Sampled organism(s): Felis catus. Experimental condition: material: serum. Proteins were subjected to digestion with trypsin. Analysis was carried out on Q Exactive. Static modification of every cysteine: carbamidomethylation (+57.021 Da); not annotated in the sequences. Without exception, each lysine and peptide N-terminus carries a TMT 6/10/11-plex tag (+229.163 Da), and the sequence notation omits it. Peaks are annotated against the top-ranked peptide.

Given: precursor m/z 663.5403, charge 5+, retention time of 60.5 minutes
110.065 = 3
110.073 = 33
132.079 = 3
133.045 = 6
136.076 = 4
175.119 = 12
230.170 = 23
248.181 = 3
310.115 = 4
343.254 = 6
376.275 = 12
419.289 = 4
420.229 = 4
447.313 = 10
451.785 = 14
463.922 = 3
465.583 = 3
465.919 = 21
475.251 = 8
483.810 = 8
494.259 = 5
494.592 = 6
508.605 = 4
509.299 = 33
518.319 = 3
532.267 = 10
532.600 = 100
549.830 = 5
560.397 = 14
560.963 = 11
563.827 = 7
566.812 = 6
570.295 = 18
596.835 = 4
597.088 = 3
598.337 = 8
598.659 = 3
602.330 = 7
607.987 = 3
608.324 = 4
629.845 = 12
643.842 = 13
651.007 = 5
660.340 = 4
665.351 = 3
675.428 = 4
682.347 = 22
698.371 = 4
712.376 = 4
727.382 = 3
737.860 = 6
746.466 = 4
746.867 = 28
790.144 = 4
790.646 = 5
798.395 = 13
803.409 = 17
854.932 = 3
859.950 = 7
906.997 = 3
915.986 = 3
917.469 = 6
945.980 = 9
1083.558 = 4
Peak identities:
| m/z | ion |
|---|---|
| 376.275 | y1 |
| 447.313 | y2 |
| 560.397 | y3 |
| 675.428 | y4 |
| 746.466 | y5 |
| 451.785 | y6++ |
| 509.299 | y7++ |
| 566.812 | y8++ |
| 602.330 | y9++ |
| 682.347 | y10++ |
| 746.867 | y11++ |
| 803.409 | y12++ |
| 859.950 | y13++ |
| 917.469 | y14++ |
| 945.980 | y15++ |
| 343.254 | b1 |
| 419.289 | b3++ |
| 483.810 | b4++ |
| 563.827 | b5++ |
| 643.842 | b6++ |
| 712.376 | b7++ |
| 475.251 | b7+++ |
| 494.259 | b8+++ |
| 798.395 | b9++ |
| 532.600 | b9+++ |
| 854.932 | b10++ |
| 570.295 | b10+++ |
| 607.987 | b11+++ |
| 651.007 | b12+++ |
| 737.860 | y11-H2O++ |
| 310.115 | internal HGD |
| 110.073 | imm(H) |
| 230.170 | intact tag |
| 494.592 | b8+++ isotope |
| 608.324 | b11+++ isotope |
Match: IHKECCHGDLLECADDRADLAK, confident
Mods: only the fixed ones; Mass error: +0.9 ppm; Matched intensity: 75%; Backbone bonds with an ion: 20 of 21; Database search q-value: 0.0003; Species: Felis catus; Precursor neutral mass: 3312.665 Da; Residues the ladder does not order: H2-K3